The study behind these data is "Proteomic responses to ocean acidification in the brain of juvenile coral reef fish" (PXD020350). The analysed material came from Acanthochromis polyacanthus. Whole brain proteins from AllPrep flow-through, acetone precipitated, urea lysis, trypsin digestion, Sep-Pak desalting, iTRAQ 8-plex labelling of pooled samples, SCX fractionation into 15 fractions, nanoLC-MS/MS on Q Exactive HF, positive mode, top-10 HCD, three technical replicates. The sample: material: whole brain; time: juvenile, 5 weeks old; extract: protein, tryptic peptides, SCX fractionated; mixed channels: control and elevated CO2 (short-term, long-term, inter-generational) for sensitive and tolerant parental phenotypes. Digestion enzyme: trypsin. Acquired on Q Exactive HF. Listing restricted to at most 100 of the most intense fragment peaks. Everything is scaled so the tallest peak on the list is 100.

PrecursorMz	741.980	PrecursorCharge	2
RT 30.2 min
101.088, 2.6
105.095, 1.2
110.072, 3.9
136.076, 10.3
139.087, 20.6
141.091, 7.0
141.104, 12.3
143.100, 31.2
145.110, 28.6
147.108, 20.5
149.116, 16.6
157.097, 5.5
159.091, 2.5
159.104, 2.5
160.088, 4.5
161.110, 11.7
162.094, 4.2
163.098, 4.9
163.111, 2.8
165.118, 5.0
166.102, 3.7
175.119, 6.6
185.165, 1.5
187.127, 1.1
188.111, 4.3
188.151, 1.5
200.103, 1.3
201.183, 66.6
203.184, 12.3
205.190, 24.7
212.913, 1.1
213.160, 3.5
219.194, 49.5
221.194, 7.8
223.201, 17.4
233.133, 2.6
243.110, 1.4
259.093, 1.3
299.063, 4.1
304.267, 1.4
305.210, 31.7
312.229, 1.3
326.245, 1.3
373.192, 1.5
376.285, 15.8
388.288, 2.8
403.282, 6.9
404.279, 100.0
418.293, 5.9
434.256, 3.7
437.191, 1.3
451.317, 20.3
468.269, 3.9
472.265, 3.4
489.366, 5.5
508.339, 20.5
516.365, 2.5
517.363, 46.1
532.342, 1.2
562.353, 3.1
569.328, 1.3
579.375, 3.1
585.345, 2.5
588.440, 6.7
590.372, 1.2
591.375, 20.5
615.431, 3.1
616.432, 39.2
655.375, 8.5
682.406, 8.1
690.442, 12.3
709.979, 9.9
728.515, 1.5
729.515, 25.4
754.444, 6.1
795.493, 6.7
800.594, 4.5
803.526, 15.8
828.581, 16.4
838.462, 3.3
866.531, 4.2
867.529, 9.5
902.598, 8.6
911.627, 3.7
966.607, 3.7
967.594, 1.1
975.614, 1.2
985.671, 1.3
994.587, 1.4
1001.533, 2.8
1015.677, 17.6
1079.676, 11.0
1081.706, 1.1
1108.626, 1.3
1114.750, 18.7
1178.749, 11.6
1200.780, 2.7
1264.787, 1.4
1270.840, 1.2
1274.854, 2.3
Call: (itraq8)-VLVLVM(ox)GK(itraq8) (prob. 0.99)
Elemental formula: C54[13C]14H123N15[15N]2O16S
Theoretical neutral mass: 1481.9465 Da
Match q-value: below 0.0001
Observed mass: 1481.945 Da
Peaks accounted for: whole tag 305.210, internal-VLV 312.229, internal-LVL 326.245, a1 376.285, b1 404.279, y1 451.317, a2 489.366, y2 508.339, b2 517.363, a3 588.440, y3-CH4SO 591.375, b3 616.432, y3 655.375, y4-CH4SO 690.442, prec-CH4SO++ 709.979, b4 729.515, y4 754.444, y5-CH4SO 803.526, b5 828.581, y5 867.529, y6-CH4SO 902.598, b6 975.614, y7-CH4SO 1015.677, y7 1079.676